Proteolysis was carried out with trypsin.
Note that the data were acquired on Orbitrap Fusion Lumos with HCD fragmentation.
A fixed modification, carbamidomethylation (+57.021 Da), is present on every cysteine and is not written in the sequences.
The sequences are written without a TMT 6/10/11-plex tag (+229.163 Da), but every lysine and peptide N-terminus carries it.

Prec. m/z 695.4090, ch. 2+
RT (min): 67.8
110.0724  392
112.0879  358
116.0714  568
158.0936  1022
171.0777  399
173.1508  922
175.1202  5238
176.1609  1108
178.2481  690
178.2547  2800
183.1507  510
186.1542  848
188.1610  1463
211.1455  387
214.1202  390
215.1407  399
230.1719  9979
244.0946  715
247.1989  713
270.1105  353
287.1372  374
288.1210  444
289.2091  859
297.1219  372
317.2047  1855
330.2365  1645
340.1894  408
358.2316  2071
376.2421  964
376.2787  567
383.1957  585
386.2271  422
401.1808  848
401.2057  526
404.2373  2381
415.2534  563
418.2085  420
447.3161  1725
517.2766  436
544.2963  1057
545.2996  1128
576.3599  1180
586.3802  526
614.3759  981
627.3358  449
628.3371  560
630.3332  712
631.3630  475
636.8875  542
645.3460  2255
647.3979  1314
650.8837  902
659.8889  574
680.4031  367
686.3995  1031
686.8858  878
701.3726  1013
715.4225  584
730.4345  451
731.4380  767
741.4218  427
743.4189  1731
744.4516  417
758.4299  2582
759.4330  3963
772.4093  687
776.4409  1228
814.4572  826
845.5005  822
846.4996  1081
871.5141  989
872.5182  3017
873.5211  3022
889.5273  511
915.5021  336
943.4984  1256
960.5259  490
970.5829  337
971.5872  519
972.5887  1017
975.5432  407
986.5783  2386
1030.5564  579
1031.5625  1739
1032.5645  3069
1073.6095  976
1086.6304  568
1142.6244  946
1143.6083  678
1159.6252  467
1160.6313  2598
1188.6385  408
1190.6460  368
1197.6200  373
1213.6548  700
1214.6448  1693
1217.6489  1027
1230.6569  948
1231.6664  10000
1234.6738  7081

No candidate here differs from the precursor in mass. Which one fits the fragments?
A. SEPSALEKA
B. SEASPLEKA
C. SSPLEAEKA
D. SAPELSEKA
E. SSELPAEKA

Answer: C

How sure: 99%
Interpreted peaks: [(447.3161, "y2"), (576.3599, "y3"), (647.3979, "y4"), (776.4409, "y5"), (889.5273, "y6"), (986.5783, "y7"), (1073.6095, "y8"), (317.2047, "b1"), (404.2373, "b2"), (614.3759, "b4"), (743.4189, "b5"), (814.4572, "b6"), (943.4984, "b7"), (650.8837, "b8++"), (758.4299, "y5-H2O"), (871.5141, "y6-H2O"), (386.2271, "b2-H2O"), (289.2091, "a1"), (376.2421, "a2"), (586.3802, "a4"), (715.4225, "a5"), (915.5021, "a7"), (686.3995, "prec-H2O++"), (340.1894, "internal PLE"), (230.1719, "intact tag")]
Likely interfering peptide: QGETLIVNER (2+), giving y1 175.1202, b2 415.2534, y3 418.2085, y4 517.2766, b3 544.2963, b4 645.3460, b7 970.5829, y9 1030.5564